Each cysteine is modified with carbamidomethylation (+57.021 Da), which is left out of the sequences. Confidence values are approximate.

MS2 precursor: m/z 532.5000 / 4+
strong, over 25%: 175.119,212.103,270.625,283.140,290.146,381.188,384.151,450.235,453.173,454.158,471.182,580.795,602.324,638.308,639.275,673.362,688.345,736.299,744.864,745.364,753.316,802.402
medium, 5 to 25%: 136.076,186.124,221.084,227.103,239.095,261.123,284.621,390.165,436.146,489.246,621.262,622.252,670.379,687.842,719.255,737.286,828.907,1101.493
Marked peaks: y1 at 175.119, y2 at 290.146, y5++ at 381.188, y9++ at 580.795, y10++ at 638.308, y11++ at 687.842, y12++ at 744.864, y14++ at 828.907, b2 at 212.103, b4 at 384.151, b5 at 471.182, b7 at 639.275, b8 at 753.316, b5-H2O at 453.173, b5-NH3 at 454.158, b7-H2O at 621.262, b7-NH3 at 622.252, int(PAN) at 283.140, y11++ isotope at 688.345, y12++ isotope at 745.364
Best match: PNGDSPANVDAAKEWREDR
Reliability: 0.99
Next best: none close
PTMs: none | Calculated mass: 2125.9777 Da | Error: -3.2 ppm | Explained intensity: 66% | From protein: Ubiquitin-conjugating enzyme E2 G1 (UBE2G1, P62253) | Position in protein: 131-149 | Precursor neutral mass: 2125.971 Da

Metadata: Sample origin: Homo sapiens. Fragmentation by HCD.